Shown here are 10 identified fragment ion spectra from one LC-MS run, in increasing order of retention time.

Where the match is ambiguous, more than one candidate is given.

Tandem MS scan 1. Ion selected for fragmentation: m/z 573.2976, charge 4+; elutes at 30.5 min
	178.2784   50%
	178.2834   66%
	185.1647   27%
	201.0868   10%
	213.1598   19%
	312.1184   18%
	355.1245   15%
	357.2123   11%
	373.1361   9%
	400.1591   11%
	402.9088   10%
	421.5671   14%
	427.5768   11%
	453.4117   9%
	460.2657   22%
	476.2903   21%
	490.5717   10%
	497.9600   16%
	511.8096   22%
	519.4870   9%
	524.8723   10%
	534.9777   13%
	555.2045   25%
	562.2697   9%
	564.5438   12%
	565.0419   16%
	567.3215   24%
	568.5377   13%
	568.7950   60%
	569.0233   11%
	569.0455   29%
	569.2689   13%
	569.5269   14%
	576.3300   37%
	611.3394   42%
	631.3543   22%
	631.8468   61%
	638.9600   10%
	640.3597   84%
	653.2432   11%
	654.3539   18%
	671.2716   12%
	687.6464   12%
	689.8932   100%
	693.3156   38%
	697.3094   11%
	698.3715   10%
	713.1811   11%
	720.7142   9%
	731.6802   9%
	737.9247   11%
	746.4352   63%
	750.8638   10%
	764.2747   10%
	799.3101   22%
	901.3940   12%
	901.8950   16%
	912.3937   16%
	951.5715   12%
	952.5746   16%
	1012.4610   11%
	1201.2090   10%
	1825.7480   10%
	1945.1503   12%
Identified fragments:
951.5715,y8
476.2903,y8^2
511.8096,y9^2 +A
576.3300,y10^2 +E
640.3597,y11^2 +Q
689.8932,y12^2 +V
460.2657,y12^3
746.4352,y13^2 +L
497.9600,y13^3
611.3394,y16^3 +NPE
654.3539,y17^3 +E
201.0868,b2 +EA
799.3101,b7
912.3937,b8 +L
567.3215,y10-H2O^2
631.3543,y11-H2O^2
631.8468,y11-NH3^2
737.9247,y13-NH3^2
312.1184,b3-H2O
555.2045,b5-H2O
653.2432,b6-NH3
568.7950,parent-H2O^4
569.0455,parent-NH3^4
185.1647,int. LV-CO
213.1598,int. LV
355.1245,int. EEN-H2O
373.1361,int. EEN
Leading candidate: EAEENPELVQEAPHTTIVKR
Confidence: 90%
Explained intensity: 60%; Protein's organism: Bacillus subtilis

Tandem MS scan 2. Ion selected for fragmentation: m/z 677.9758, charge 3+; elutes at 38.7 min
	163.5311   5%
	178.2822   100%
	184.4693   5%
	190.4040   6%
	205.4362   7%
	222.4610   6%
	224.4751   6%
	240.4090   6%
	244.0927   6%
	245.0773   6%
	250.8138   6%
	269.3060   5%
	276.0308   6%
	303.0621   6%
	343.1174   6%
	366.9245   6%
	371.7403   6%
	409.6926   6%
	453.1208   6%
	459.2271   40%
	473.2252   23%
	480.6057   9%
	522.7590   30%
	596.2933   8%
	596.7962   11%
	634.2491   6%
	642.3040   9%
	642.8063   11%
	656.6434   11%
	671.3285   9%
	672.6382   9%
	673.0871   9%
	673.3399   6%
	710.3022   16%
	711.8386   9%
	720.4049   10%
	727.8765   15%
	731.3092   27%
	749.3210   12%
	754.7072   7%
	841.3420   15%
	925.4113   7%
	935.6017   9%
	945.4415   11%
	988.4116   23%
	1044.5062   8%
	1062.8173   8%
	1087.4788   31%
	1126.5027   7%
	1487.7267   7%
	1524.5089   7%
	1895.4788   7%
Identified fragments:
710.3022,y6
841.3420,y7 +M
988.4116,y8 +F
1087.4788,y9 +V
642.3040,y11^2 +PV
749.3210,b7
945.4415,b9 +PV
473.2252,b9^2
1044.5062,b10 +V
522.7590,b10^2
596.2933,b11^2 +F
731.3092,b7-H2O
656.6434,parent-CH4SO^3
596.7962,b11^2 iso1
642.8063,y11^2 iso1
Leading candidate: (-17.03)-QADEGKHPVVFMAEDTM(+15.99)K
Confidence: 90%
Explained intensity: 39%; Protein's organism: Bacillus subtilis

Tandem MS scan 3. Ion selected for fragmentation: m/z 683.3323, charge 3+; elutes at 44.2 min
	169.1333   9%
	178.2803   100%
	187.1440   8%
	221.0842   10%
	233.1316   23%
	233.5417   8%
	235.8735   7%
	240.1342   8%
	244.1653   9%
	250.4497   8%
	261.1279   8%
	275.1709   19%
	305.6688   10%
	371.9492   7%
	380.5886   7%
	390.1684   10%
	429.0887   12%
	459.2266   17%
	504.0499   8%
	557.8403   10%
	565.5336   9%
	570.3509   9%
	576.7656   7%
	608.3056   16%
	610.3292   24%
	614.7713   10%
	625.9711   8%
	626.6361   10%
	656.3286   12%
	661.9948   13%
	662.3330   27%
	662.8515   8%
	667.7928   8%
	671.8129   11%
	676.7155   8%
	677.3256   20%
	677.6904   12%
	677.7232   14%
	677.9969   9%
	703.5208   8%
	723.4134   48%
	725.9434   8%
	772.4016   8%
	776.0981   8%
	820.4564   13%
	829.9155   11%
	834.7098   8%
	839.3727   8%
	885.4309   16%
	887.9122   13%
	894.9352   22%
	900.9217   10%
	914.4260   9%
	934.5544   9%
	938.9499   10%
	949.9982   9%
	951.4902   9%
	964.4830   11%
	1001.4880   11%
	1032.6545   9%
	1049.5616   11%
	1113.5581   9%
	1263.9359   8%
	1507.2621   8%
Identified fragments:
275.1709,y3 +AGK
608.3056,y6 +AFD
820.4564,y8 +LV
951.4902,y9 +M
772.4016,y14^2
261.1279,b2 +M(+15.99)L
390.1684,b3 +E
614.7713,b10^2
829.9155,b14^2
885.4309,y16-H2O^2
914.4260,b16-NH3^2
233.1316,a2
677.3256,parent-H2O^3
Leading candidate: M(+15.99)LEDEKPTHMLVAFDAGK
Confidence: 90%
Explained intensity: 21%; Protein's organism: Bacillus subtilis

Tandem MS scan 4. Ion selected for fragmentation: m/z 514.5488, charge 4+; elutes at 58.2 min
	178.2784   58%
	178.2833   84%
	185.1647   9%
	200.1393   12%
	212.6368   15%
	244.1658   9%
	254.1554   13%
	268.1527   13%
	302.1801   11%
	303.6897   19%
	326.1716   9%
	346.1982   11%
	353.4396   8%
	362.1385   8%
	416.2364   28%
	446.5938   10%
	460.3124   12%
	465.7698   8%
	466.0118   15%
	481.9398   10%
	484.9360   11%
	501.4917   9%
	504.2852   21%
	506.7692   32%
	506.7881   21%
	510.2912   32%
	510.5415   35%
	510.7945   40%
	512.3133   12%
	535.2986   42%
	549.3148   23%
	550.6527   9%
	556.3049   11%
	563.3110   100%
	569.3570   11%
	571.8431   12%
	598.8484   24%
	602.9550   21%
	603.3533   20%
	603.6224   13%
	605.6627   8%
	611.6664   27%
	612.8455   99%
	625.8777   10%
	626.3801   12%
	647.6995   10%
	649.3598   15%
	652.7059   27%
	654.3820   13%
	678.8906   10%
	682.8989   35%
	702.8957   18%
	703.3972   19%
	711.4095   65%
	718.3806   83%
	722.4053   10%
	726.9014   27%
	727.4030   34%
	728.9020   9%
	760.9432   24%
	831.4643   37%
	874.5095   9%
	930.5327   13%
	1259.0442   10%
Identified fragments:
460.3124,y4
512.3133,y9^2
625.8777,y11^2 +NL
682.8989,y12^2 +N
711.4095,y13^2 +G
760.9432,y14^2 +V
874.5095,y16^2 +VQ
652.7059,y18^3 +AH
535.2986,b5
268.1527,b5^2
346.1982,b7^2 +VG
702.8957,y13-NH3^2
510.2912,parent-NH3^4
510.5415,parent-NH3^4 iso1
510.7945,parent-NH3^4 iso2
626.3801,y11^2 iso1
703.3972,y13-NH3^2 iso1
Leading candidate: VAHVQVGNNLEHALLVLTK
Confidence: 99%
Explained intensity: 28%; Protein's organism: Bacillus subtilis

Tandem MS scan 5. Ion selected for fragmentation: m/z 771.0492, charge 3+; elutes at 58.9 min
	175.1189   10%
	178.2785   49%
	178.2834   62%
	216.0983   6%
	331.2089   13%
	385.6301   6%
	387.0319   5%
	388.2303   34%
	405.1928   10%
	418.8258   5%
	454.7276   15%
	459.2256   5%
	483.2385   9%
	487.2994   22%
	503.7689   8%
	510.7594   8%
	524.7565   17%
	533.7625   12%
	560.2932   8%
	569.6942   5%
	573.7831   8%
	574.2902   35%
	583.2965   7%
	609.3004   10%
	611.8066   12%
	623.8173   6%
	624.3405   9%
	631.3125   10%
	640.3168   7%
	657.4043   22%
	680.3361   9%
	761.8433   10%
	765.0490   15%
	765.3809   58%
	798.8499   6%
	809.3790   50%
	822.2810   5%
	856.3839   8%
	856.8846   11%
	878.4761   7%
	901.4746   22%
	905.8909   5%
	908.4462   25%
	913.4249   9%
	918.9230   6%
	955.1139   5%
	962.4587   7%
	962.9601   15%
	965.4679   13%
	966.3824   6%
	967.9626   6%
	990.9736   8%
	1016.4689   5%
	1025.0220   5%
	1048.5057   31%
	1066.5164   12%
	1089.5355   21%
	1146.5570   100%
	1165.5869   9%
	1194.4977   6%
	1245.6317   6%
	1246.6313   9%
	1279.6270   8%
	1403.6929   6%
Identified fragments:
175.1189,y1 +R
331.2089,y3 +GV
388.2303,y4 +G
487.2994,y5 +V
657.4043,y7 +GL
901.4746,y9 +ED
1089.5355,y11 +GM
1146.5570,y12 +G
573.7831,y12^2
1245.6317,y13 +V
1403.6929,y15 +GT
609.3004,b6
680.3361,b7 +A
809.3790,b8 +E
405.1928,b8^2
908.4462,b9 +V
454.7276,b9^2
965.4679,b10 +G
483.2385,b10^2
1066.5164,b11 +T
533.7625,b11^2
1165.5869,b12 +V
583.2965,b12^2
611.8066,b13^2 +G
1279.6270,b14 +G
640.3168,b14^2
856.3839,b18^2
962.4587,b20^2 +LV
990.9736,b21^2 +G
1048.5057,b11-H2O
524.7565,b11-H2O^2
574.2902,b12-H2O^2
631.3125,b14-H2O^2
765.0490,parent-H2O^3
765.3809,parent-NH3^3
856.8846,b18^2 iso1
962.9601,b20^2 iso1
1246.6313,y13 iso1
Leading candidate: HGVSVEAEVGTVGGMEDGLVGGVR
Confidence: 99%
Explained intensity: 73%; Protein's organism: Bacillus subtilis

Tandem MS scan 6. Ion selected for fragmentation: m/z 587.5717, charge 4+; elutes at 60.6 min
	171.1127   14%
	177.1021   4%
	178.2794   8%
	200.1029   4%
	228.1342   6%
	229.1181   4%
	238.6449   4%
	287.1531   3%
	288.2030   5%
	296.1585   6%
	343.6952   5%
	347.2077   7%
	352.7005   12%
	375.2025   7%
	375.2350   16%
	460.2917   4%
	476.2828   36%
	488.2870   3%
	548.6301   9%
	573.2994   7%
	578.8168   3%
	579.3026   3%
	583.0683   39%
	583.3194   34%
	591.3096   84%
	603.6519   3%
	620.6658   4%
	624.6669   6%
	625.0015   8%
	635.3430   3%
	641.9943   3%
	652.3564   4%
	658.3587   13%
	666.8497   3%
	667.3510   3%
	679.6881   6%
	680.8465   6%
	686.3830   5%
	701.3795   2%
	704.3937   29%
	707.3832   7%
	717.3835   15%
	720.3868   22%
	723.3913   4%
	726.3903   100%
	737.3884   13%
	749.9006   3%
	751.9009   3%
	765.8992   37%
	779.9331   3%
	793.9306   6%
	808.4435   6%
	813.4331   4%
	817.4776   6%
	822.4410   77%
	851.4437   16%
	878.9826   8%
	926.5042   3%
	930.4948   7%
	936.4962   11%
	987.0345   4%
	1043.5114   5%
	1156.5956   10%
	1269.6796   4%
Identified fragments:
288.2030,y2 +IR
375.2350,y3 +S
476.2828,y4 +T
238.6449,y4^2
591.3096,y5 +D
296.1585,y5^2
704.3937,y6 +L
352.7005,y6^2
817.4776,y7 +L
930.4948,y16^2
620.6658,y16^3
707.3832,y18^3 +FI
726.3903,y19^3 +G
171.1127,b2 +GL
228.1342,b3 +G
375.2025,b4 +F
488.2870,b5 +I
680.8465,b12^2
765.8992,b14^2 +GL
822.4410,b15^2 +L
548.6301,b15^3
878.9826,b16^2 +L
936.4962,b17^2 +D
624.6669,b17^3
573.2994,y5-H2O
287.1531,y5-H2O^2
686.3830,y6-H2O
343.6952,y6-H2O^2
813.4331,b15-H2O^2
347.2077,a4
460.2917,a5
583.0683,parent-H2O^4
583.3194,parent-NH3^4
229.1181,int. LD
625.0015,b17^3 iso1
Leading candidate: GLGFITENRKDEGLLLDTSIR
Confidence: 99%
Explained intensity: 78%; Protein's organism: Bacillus subtilis

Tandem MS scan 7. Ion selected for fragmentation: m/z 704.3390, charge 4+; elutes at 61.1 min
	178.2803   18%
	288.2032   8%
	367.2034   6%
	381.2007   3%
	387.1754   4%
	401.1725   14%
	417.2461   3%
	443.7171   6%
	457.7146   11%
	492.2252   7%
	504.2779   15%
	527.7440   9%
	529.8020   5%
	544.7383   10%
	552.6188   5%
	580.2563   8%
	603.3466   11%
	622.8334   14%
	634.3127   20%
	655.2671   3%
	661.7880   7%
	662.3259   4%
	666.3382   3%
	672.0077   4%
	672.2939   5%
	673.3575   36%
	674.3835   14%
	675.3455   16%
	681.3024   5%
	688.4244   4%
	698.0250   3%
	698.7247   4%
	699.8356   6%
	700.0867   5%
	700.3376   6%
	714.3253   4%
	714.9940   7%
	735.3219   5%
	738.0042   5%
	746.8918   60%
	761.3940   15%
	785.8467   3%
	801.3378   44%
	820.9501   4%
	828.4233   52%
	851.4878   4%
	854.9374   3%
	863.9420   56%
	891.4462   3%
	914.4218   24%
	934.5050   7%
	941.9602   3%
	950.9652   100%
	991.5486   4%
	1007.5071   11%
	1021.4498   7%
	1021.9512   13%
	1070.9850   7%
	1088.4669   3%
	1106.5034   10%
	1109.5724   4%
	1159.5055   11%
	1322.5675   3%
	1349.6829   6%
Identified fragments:
288.2032,y2 +LR
417.2461,y3 +E
504.2779,y4 +S
603.3466,y5 +V
674.3835,y6 +A
529.8020,y9^2 +REV
622.8334,y11^2 +AD
673.3575,y12^2 +T
746.8918,y13^2 +F
828.4233,y14^2 +Y
552.6188,y14^3
863.9420,y15^2 +A
950.9652,y16^2 +C[+71.0371]
634.3127,y16^3
1007.5071,y17^2 +I
672.0077,y17^3
672.2939,b6
801.3378,b7 +E
401.1725,b7^2
914.4218,b8 +I
457.7146,b8^2
1088.4669,b9 +C[+71.0371]
544.7383,b9^2
1159.5055,b10 +A
580.2563,b10^2
1322.5675,b11 +Y
661.7880,b11^2
735.3219,b12^2 +F
785.8467,b13^2 +T
1021.4498,b17^2
681.3024,b17^3
1070.9850,b18^2 +V
714.3253,b18^3
1106.5034,b19^2 +A
738.0042,b19^3
854.9374,y15-H2O^2
941.9602,y16-H2O^2
655.2671,b6-NH3
699.8356,parent-H2O^4
700.0867,parent-NH3^4
700.3376,parent-NH3^4 iso1
1021.9512,b17^2 iso1
Leading candidate: NKADENEIC[+71.0371]AYFTADREVAVSELR
Confidence: 90%
Protein's organism: Bacillus subtilis

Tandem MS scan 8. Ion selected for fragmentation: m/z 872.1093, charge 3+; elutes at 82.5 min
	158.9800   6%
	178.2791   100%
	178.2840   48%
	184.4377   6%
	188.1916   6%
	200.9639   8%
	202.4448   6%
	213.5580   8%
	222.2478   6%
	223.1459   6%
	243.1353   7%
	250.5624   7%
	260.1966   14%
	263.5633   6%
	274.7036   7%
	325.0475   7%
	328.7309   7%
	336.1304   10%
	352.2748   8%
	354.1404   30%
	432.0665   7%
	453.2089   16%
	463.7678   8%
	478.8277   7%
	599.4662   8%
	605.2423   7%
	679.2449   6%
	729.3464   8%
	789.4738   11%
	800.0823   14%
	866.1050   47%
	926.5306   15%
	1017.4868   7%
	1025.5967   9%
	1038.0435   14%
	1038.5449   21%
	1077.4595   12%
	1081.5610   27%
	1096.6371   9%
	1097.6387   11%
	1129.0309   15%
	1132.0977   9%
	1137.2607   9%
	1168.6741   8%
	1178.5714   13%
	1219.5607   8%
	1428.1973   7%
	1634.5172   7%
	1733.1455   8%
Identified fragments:
260.1966,y2 +LK
789.4738,y7
926.5306,y8 +H
463.7678,y8^2
1025.5967,y9 +V
1096.6371,y10 +A
1038.0435,y18^2
1081.5610,y19^2 +S
800.0823,y21^3 +HV
354.1404,b3 +ESH
453.2089,b4 +V
1077.4595,b9
336.1304,b3-H2O
866.1050,parent-H2O^3
1038.5449,y18^2 iso1
1097.6387,y10 iso1
Leading candidate: ESHVSFDQFLEQAAVHSTELVLK
Confidence: 90%
Explained intensity: 41%; Protein's organism: Bacillus subtilis

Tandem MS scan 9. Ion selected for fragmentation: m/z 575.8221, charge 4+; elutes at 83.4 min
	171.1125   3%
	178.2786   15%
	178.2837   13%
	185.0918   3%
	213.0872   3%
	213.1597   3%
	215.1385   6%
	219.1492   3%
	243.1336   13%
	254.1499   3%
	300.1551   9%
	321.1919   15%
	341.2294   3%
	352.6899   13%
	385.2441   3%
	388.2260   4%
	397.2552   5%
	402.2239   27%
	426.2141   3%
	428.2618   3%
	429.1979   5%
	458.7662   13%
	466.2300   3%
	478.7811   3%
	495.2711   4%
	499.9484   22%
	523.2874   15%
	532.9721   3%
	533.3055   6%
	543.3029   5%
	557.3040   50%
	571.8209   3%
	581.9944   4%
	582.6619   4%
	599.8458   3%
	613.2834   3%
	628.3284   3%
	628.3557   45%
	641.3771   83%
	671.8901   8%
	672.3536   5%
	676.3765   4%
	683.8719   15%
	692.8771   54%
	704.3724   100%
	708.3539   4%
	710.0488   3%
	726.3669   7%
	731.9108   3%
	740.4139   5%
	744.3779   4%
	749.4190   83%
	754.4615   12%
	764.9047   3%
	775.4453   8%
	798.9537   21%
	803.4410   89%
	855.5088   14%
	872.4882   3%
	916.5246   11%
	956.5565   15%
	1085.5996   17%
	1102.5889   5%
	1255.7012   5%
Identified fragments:
397.2552,y3 +HLK
641.3771,y5 +PF
321.1919,y5^2
754.4615,y6 +I
855.5088,y7 +T
956.5565,y8 +T
478.7811,y8^2
1085.5996,y9 +E
543.3029,y9^2
599.8458,y10^2 +I
1255.7012,y11 +G
628.3557,y11^2
692.8771,y12^2 +E
749.4190,y13^2 +I
499.9484,y13^3
798.9537,y14^2 +V
532.9721,y14^3
872.4882,y15^2 +F
581.9944,y15^3
341.2294,b3 +RAL
428.2618,b4 +S
557.3040,b5 +E
704.3724,b6 +F
352.6899,b6^2
803.4410,b7 +V
402.2239,b7^2
916.5246,b8 +I
458.7662,b8^2
523.2874,b9^2 +E
1102.5889,b10 +G
683.8719,y12-H2O^2
740.4139,y13-H2O^2
764.9047,b14-H2O^2
676.3765,a6
775.4453,a7
171.1125,int. GI
213.1597,int. VI
215.1385,int. TI
243.1336,int. IE
300.1551,int. IEG
429.1979,int. EGIE
495.2711,int. IPFH
533.3055,y14^3 iso1
Leading candidate: RALSEFVIEGIETTIPFHLK
Confidence: 99%
Explained intensity: 89%; Protein's organism: Bacillus subtilis

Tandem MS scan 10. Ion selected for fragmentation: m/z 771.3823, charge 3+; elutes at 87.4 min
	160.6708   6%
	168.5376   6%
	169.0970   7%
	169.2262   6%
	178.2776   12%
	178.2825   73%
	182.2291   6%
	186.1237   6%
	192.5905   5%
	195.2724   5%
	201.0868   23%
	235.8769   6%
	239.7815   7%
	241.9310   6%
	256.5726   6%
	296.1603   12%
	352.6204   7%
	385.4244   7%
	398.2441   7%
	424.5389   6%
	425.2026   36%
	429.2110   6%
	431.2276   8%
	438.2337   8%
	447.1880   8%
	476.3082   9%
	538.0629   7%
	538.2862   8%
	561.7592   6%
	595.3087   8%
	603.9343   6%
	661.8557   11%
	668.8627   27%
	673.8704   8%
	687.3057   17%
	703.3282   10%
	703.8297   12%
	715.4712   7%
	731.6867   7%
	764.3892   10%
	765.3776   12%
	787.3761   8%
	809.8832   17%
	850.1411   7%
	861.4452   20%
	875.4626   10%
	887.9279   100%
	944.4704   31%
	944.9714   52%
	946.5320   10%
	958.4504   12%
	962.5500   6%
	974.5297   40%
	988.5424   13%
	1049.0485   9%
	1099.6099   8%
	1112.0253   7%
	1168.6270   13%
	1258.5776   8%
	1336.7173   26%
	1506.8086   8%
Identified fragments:
687.3057,y6
429.2110,y8^2 +AV
958.4504,y9 +T
1258.5776,y11 +YH
703.3282,y12^2 +F
809.8832,y14^2 +NV
887.9279,y16^2 +GV
944.4704,y17^2 +I
296.1603,b3 +(-17.03)-QLA
425.2026,b4 +E
538.2862,b5 +I
595.3087,b6 +G
765.3776,parent-H2O^3
703.8297,y12^2 iso1
944.9714,y17^2 iso1
Leading candidate: (-17.03)-QLAEIGVNVFYHTAVGDNPER
Confidence: 99%
Explained intensity: 40%; Protein's organism: Bacillus subtilis

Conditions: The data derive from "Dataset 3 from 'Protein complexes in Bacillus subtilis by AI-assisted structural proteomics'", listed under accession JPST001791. The biological source of the sample is Bacillus subtilis subsp. subtilis str. 168. In-cell crosslinking mass spectrometry with the cleavable crosslinker DSSO was used to map protein-protein interactions in Bacillus subtilis. For this dataset the soluble proteome of crosslinked cells was separated by protein size exclusion chromatography into pools, each digested, with crosslinked peptides enriched and fractionated by cation exchange and peptide size exclusion chromatography before LC-MS; results were used to validate AlphaFold-Multimer models. Conditions of this sample: strain: 168; material: cells, soluble proteome; treatment: in-cell crosslinking with DSSO; extract: crosslinked peptides enriched by cation exchange and size exclusion chromatography. Cleavage enzyme: trypsin. MS instrument: Orbitrap Fusion Lumos.